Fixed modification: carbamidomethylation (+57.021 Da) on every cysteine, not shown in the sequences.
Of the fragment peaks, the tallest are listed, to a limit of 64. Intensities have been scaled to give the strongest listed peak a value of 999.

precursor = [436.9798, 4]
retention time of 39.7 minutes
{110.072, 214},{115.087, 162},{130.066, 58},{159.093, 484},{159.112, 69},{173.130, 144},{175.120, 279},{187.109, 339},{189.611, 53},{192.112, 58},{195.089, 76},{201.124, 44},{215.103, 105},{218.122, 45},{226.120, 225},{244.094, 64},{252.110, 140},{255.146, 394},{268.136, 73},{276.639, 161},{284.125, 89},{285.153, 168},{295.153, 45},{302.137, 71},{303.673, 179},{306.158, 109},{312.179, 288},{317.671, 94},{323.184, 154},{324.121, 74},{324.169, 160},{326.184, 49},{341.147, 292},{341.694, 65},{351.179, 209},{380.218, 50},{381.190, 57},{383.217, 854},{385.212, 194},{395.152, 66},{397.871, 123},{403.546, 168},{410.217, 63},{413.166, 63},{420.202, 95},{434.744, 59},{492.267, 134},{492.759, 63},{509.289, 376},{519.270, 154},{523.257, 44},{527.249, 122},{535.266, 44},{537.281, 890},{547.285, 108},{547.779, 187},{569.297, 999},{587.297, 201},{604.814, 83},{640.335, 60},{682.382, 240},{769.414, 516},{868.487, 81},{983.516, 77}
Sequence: SVHGGVPQN[Deamidated]VSLWAHR, fairly high
Modifications: deamidation on N9; Molecular formula: C77H117N25O22; Mass error: +5.5 ppm; Intensity explained: 82%; Bonds covered: 13 of 15; Protein's organism: Homo sapiens; Neutral mass: 1743.890 Da
Matched peaks:
569.297  y4
537.281  b6
383.217  y3
769.414  y6
159.093  imm. W
509.289  a6
187.109  b2
341.147  int PQN[Deamidated]
312.179  y2
175.120  y1
682.382  y5
226.120  int PQ
110.072  imm. H
351.179  int VHGG
385.212  y6(2+)
547.779  y9-NH3(2+)
285.153  y4(2+)
403.546  y10(3+)
276.639  y4-NH3(2+)
324.169  b3
519.270  b6-H2O
173.130  int SL-CO
252.110  int HGG
527.249  int PQN[Deamidated]VS
306.158  b3-H2O
547.285  y9-H2O(2+)
215.103  int N[Deamidated]V
420.202  b5-H2O
317.671  b7(2+)
284.125  int N[Deamidated]VS-H2O
604.814  y10(2+)
868.487  y7
983.516  y8
195.089  int HG
302.137  int N[Deamidated]VS
159.112  a2
341.694  y5(2+)
244.094  int QN[Deamidated]
640.335  int PQN[Deamidated]VSL
434.744  y7(2+)
192.112  y3(2+)
381.190  b4
295.153  y2-NH3
201.124  int SL
523.257  b11-H2O(2+)

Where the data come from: The sample is from Homo sapiens. Cleaved with trypsin. Note that fragmentation was by HCD.